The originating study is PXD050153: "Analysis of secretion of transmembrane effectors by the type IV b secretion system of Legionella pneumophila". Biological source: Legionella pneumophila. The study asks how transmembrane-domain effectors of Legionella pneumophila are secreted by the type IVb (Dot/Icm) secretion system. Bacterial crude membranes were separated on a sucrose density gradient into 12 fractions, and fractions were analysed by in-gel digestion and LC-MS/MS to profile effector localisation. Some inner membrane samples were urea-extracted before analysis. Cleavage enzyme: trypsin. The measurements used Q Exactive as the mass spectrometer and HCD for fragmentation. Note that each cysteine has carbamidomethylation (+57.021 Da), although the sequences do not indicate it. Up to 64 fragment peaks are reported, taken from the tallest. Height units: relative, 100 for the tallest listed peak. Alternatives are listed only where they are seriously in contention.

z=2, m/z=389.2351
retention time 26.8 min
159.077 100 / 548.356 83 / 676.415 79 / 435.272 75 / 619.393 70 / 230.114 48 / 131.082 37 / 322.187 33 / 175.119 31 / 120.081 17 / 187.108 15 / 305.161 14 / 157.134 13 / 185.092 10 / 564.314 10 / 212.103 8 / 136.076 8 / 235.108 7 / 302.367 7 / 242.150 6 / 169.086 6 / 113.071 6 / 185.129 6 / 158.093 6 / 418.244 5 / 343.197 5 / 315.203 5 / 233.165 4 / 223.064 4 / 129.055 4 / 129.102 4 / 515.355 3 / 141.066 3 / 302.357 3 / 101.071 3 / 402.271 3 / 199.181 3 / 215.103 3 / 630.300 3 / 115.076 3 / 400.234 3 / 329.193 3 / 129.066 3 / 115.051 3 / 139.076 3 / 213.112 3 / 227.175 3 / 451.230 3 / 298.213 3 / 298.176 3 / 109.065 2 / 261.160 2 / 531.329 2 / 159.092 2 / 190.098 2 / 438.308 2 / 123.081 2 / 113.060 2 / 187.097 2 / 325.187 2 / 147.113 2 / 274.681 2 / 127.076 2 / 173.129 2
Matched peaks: 175.119 y1 +R, 322.187 y2 +F, 435.272 y3 +L, 548.356 y4 +L, 274.681 y4 2+, 619.393 y5 +A, 676.415 y6 +G, 159.077 b2 +TG, 230.114 b3 +A, 343.197 b4 +L, 158.093 y1-NH3, 305.161 y2-NH3, 418.244 y3-NH3, 531.329 y4-NH3, 141.066 b2-H2O, 212.103 b3-H2O, 325.187 b4-H2O, 131.082 a2, 315.203 a4, 101.071 int. GA-CO, 129.066 int. GA, 157.134 int. AL-CO, 185.129 int. AL, 199.181 int. LL-CO, 227.175 int. LL, 233.165 int. LF-CO, 242.150 int. GAL, 261.160 int. LF, 298.213 int. ALL, 120.081 imm(F)
Suggested sequence: TGALLFR, firm
Mods: none; Formula: C36H60N10O9; Calculated monoisotopic mass: 776.4545 Da; Precursor error: +1.5 ppm; Matched intensity: 83%; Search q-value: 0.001